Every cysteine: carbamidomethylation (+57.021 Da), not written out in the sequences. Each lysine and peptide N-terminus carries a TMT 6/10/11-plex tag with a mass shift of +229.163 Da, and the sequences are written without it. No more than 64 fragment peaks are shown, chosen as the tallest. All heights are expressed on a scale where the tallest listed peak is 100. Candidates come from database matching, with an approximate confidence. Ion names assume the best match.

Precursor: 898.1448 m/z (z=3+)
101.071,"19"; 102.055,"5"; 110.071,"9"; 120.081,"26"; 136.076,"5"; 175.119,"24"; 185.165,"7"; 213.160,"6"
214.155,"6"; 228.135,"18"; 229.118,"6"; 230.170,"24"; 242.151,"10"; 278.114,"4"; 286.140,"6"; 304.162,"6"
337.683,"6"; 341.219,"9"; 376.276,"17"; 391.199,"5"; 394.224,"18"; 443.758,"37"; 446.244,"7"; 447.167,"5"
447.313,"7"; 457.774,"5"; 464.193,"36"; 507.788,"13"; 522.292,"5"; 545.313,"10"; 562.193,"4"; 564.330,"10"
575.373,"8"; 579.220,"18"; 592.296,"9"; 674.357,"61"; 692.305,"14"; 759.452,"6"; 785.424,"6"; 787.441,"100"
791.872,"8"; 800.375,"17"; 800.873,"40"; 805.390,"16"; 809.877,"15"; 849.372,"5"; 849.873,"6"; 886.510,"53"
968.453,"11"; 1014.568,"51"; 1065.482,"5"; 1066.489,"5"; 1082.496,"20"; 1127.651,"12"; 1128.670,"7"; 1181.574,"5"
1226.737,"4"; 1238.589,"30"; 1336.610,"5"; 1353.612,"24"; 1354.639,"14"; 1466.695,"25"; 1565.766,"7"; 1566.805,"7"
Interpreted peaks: 175.119: y1+ +R; 304.162: y2+ +E; 464.193: y3+ +C; 579.220: y4+ +D; 692.305: y5+ +I; 805.390: y6+ +L; 968.453: y7+ +Y; 1082.496: y8+ +N; 1181.574: y9+ +V; 1238.589: y10+ +G; 1353.612: y11+ +D; 1466.695: y12+ +I; 1565.766: y13+ +V; 446.244: b2+ +SE; 545.313: b3+ +V; 674.357: b4+ +E; 787.441: b5+ +L; 886.510: b6+ +V; 1014.568: b7+ +Q; 1127.651: b8+ +L; 447.167: y3-NH3+; 562.193: y4-NH3+; 185.165: internal LV-CO; 213.160: internal LV; 214.155: internal QL-CO; 228.135: internal VQ; 229.118: internal EV; 242.151: internal QL; 278.114: internal NY; 286.140: internal IDG; 341.219: internal LVQ; 391.199: internal NYL; 101.071: Q immonium; 102.055: E immonium; 136.076: Y immonium; 230.170: cleaved tag
Sequence: SEVELVQLVIDGVNYLIDCER [secure]
Modified residues: only the fixed ones
Mass error: +5.0 ppm
Share of listed intensity explained: 68%
Backbone bonds with an ion: 19 of 20
Observed mass: 2691.413 Da
Residues the ladder does not order: S1-E2

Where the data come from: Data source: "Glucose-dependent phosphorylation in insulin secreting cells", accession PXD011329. Sampled organism(s): Rattus norvegicus. Experimental condition: strain: INS-1E; material: cell lysate; medium: Krebs-Ringer bicarbonate HEPES buffer; extract: TiO2 phosphopeptide-enriched; multiplexed conditions: high glucose 16.7 mM and low glucose 2.5 mM at 5, 30 and 60 min. Cleavage enzyme: trypsin. The mass spectrometer was LTQ Orbitrap Elite.